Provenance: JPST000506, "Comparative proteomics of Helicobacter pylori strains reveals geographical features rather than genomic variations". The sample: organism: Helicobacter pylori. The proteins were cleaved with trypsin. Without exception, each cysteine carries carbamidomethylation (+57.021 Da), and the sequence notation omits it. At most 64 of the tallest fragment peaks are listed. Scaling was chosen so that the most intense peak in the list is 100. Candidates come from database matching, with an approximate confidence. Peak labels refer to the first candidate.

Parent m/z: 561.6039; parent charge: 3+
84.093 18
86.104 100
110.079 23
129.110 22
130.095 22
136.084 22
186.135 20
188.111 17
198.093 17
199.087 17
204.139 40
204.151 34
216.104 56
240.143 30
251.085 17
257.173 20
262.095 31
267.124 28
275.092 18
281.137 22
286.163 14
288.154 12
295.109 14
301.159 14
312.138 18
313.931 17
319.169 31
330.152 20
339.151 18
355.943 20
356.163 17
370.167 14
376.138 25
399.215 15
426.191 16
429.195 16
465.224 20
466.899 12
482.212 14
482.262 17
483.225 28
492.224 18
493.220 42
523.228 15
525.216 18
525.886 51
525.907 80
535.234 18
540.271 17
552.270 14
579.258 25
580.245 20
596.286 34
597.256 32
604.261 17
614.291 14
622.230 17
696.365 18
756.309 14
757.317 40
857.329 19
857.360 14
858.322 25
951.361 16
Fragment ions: y2 +GK (204.139), y3 +D (319.169), y4 +Y (482.212), y5 +N (596.286), y6 +C (756.309), y7 +T (857.360), y9++ +VI (535.234), b2 +NT (216.104), b3 +N (330.152), b4 +V (429.195), b7 +GAG (614.291), y3-H2O (301.159), y4-NH3 (465.224), y5-NH3 (579.258), b2-H2O (198.093), b3-H2O (312.138), b6-NH3 (540.271), b7-NH3 (597.256), b8-NH3 (696.365), a2 (188.111), TCN internal (376.138)
Likeliest peptide: NTNVGAGVITCNYDGK
How sure: very strong
Precursor error: +10.0 ppm
Bond coverage: 10 of 15
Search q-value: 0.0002
Source protein: Bifunctional protein GlmU (glmU, O25393)
Stretches of unproven order: N1-T2, G5-G7, V8-I9, G15-K16